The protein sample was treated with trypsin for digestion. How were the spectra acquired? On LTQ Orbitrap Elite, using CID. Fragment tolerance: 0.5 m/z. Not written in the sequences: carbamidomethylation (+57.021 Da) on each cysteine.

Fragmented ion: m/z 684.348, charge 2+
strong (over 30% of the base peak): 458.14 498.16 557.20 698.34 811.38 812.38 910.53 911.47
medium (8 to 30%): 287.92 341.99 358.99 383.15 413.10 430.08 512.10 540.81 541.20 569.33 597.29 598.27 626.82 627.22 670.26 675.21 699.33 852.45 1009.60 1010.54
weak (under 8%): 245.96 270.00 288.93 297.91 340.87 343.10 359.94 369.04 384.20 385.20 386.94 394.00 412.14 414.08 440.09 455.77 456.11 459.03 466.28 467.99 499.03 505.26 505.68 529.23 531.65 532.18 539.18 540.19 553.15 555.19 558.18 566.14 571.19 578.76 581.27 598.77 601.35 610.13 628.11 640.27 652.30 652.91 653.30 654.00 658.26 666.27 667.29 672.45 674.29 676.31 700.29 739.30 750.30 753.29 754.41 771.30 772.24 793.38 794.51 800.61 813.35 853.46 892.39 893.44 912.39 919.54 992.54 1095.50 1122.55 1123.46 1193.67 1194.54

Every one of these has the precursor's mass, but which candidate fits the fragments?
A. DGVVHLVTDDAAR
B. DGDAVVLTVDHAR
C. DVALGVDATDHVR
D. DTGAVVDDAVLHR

Answer: B

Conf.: 0.99
Peak identities: b3-H2O = 270.00; b3 = 287.92; b4 = 358.99; b4 iso1 = 359.94; y3 = 383.15; y3 iso1 = 384.20; a5 = 430.08; b5-H2O = 440.09; b5 = 458.14; b5 iso1 = 459.03; y4 = 498.16; y4 iso1 = 499.03; a6 = 529.23; b6-H2O = 539.18; y10^2+ = 540.81; b6 = 557.20; b6 iso1 = 558.18; y5 = 597.29; y12^2+ = 626.82; b7-H2O = 652.30; b7 = 670.26; precursor-H2O^2+ = 675.21; y6 = 698.34; y6 iso1 = 699.33; b8-H2O = 753.29; b8-H2O iso1 = 754.41; b8 = 771.30; b8 iso1 = 772.24; y7-H2O = 793.38; y7-H2O iso1 = 794.51; y7 = 811.38; y7 iso1 = 812.38; b9-H2O = 852.45; b9-H2O iso1 = 853.46; y8-H2O = 892.39; y8 = 910.53; y8 iso1 = 911.47; y9-NH3 = 992.54; y9 = 1009.60; b11 = 1122.55; b11 iso1 = 1123.46; b12 = 1193.67; b12 iso1 = 1194.54